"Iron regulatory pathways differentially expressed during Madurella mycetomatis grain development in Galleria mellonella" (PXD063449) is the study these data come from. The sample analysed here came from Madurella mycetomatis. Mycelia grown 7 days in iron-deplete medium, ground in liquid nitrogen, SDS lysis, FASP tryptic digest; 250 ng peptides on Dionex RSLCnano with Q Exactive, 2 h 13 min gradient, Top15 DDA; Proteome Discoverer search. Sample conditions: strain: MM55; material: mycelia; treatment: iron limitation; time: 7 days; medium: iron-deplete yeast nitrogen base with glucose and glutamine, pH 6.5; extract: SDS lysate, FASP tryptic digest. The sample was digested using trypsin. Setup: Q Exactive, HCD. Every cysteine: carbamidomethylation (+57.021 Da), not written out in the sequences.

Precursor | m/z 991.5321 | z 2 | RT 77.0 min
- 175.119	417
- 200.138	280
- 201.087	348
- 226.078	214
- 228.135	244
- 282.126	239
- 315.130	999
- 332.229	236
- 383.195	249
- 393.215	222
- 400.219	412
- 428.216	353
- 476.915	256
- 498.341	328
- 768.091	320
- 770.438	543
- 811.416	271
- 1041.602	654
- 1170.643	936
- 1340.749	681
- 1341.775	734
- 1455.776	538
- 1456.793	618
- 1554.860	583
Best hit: AENIVDGIEGTIGNTPLIR
Confidence: very strong, 99%
Mods: none
Intensity explained: 69%
Cleavages seen: 10 of 18
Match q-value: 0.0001
Source protein: Cysteine synthase 2 (MMYC01_204270, A0A175W5C1)
Measured neutral mass: 1981.050 Da
Order not shown by the fragments: A1-E2, G7-I8, G10-I12, G13-T15, P16-I18
Fragment matches: 175.119 y1, 200.138 int(NI-CO), 201.087 b2, 228.135 int(NI), 315.130 b3, 400.219 a4, 428.216 b4, 498.341 y4, 770.438 y7, 1041.602 y10, 1170.643 y11, 1340.749 y13, 1455.776 y14, 1554.860 y15